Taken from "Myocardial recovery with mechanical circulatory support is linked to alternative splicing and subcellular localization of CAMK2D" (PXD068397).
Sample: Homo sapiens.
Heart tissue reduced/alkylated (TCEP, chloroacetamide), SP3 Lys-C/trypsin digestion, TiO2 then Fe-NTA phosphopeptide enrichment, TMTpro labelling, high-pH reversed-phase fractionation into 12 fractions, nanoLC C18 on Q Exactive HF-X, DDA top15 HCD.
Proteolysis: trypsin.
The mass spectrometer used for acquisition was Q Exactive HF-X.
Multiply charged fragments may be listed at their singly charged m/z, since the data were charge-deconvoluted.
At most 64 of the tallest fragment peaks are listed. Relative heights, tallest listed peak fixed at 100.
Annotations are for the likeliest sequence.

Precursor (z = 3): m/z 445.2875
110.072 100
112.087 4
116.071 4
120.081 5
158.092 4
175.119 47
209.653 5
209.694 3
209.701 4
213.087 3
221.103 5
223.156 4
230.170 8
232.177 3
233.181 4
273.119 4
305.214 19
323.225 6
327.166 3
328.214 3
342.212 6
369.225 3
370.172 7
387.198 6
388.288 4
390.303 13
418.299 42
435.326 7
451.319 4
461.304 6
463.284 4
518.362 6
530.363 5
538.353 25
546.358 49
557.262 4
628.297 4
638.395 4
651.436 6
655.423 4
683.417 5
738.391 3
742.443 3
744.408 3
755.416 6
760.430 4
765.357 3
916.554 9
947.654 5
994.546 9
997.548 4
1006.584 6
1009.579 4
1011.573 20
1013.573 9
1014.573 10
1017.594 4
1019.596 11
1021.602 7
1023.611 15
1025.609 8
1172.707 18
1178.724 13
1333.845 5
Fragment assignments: y(1) +K[TMTpro] at 451.319; y(2) +S at 538.353; y(3) +L at 651.436; y(6) +GAH at 916.554; b(1) +[TMTpro]-L at 418.299; b(3) +GA at 546.358; b(4) +H at 683.417; b(4)^2 at 342.212; a(1) at 390.303; a(3) at 518.362; a(4) at 655.423; p at 1333.845; imm H at 110.072; tag ion at 305.214
Sequences that fit:
- [TMTpro]-LGAHLSK[TMTpro] (95%)
Modified residues: a TMTpro tag on the N-terminus and a TMTpro tag on K7; Precursor mass error: +2.4 ppm; Intensity explained: 47%; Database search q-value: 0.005; Organism: Homo sapiens; Order not shown by the fragments: G2-A3